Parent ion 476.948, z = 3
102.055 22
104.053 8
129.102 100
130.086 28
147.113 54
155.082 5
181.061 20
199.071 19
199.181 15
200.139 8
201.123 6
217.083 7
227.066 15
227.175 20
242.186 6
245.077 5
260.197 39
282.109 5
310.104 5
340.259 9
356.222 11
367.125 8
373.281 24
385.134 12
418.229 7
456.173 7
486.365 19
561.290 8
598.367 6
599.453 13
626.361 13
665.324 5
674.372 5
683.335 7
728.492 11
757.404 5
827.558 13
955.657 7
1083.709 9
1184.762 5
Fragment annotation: 147.11 (y1), 260.20 (y2), 373.28 (y3), 486.37 (y4), 599.45 (y5), 728.49 (y6), 827.56 (y7), 955.66 (y8), 1083.71 (y10), 1184.76 (y11), 245.08 (b2), 129.10 (y1-H2O), 130.09 (y1-NH3), 242.19 (y2-H2O), 227.07 (b2-H2O), 385.13 (b4-H2O), 456.17 (b5-H2O), 683.34 (b7-H2O), 102.06 (a1), 217.08 (a2), 199.18 (int LL-CO), 200.14 (int AK), 227.18 (int LL), 340.26 (int LLL)
Leading candidate: EDTGAKVELLLLK
ID confidence: 99%
Chemical formula: C64H113N15O21; Protein: S-adenosylmethionine:tRNA ribosyltransferase-isomerase (queA, O32054); Position in protein: 73-85; Protein's organism: Bacillus subtilis

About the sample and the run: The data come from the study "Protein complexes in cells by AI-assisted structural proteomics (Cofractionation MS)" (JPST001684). The sample was obtained from Bacillus subtilis subsp. subtilis str. 168. Sample conditions: strain: 168. Cleaved with trypsin. MS used: Q Exactive.